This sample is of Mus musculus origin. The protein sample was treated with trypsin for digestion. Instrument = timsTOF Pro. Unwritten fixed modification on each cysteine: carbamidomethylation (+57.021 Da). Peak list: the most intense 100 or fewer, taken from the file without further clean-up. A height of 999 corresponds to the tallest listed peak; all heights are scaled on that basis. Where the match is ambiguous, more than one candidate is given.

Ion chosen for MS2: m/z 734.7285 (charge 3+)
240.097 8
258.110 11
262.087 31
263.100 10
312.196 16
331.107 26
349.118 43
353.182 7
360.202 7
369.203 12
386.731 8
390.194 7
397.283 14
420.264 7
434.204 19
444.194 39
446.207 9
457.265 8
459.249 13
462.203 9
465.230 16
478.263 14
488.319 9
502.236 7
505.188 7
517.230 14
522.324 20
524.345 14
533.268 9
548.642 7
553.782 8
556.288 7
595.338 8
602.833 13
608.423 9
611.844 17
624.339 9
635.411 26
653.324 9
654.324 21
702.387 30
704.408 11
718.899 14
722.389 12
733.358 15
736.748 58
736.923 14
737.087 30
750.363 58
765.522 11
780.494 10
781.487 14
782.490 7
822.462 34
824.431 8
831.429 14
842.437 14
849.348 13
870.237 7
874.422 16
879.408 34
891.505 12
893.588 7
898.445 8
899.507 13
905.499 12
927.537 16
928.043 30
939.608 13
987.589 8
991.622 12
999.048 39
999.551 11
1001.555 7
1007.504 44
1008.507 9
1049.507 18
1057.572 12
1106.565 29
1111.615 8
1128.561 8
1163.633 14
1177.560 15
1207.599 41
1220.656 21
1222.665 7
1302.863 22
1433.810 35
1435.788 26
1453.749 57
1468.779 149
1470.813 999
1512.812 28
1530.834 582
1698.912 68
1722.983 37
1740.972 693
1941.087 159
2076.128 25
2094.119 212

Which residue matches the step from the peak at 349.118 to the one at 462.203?
Subtraction gives 113.085, which matches the residue mass of leucine or isoleucine (L/I) (113.084).

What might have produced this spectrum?
TCSIPIPTIIVKEPSTSSSGK (prob. 99%)

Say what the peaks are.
{"262.087": "b2+", "331.107": "b3-H2O+", "349.118": "b3+", "434.204": "a4+", "444.194": "b4-H2O+", "462.203": "b4+", "465.230": "y5+", "524.345": "internal PTIIV", "553.782": "y11++", "635.411": "internal PIPTII", "654.324": "b6-H2O+", "750.363": "y8+", "822.462": "y16++", "879.408": "y9+", "927.537": "y18++", "928.043": "y18++ iso1", "1007.504": "y10+", "1008.507": "y10+ iso1", "1106.565": "y11+", "1433.810": "y14+", "1435.788": "b13-NH3+", "1512.812": "y15-H2O+", "1530.834": "y15+", "1722.983": "y17-H2O+", "1740.972": "y17+", "1941.087": "y19+"}

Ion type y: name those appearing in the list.
y5, y8, y9, y10, y11, y14, y15, y16, y17, y18 and y19.

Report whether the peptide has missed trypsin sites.
Count: 1. Location: after K12.

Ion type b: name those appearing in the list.
b2, b3 and b4.